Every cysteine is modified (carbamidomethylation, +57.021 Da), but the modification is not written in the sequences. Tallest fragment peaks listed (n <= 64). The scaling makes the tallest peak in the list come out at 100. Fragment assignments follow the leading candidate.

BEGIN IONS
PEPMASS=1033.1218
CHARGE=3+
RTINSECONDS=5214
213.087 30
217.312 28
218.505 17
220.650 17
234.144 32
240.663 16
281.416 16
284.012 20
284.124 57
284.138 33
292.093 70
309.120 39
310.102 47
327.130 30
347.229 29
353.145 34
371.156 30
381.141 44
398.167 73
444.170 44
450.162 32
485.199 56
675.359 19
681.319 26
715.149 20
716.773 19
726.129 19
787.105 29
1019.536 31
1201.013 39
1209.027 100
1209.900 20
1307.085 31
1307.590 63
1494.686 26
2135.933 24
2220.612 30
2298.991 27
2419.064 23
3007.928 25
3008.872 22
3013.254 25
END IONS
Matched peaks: 234.144 y2 +SK | 347.229 y3 +I | 1209.027 y19^2 | 1307.085 y21^2 +PV | 327.130 b3 +NPD | 398.167 b4 +A | 485.199 b5 +S | 681.319 b7 +PV | 309.120 b3-H2O | 310.102 b3-NH3 | 381.141 b4-NH3 | 284.124 PDA internal | 371.156 PDAS internal | 444.170 PWC internal | 1307.590 y21^2+i
Candidate peptides:
1. NPDASPVPWCYTTDTEVERENCEISK: 0.60
Measured neutral mass: 3096.344 Da

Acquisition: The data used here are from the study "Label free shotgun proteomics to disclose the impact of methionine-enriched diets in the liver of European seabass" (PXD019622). Species sampled: Dicentrarchus labrax. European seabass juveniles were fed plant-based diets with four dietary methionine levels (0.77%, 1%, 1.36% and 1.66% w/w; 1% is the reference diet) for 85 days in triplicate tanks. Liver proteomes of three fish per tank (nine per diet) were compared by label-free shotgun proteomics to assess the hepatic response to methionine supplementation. Conditions of this sample: material: liver; time: 85 days of feeding. Enzyme: trypsin. Acquisition instrument: Q Exactive.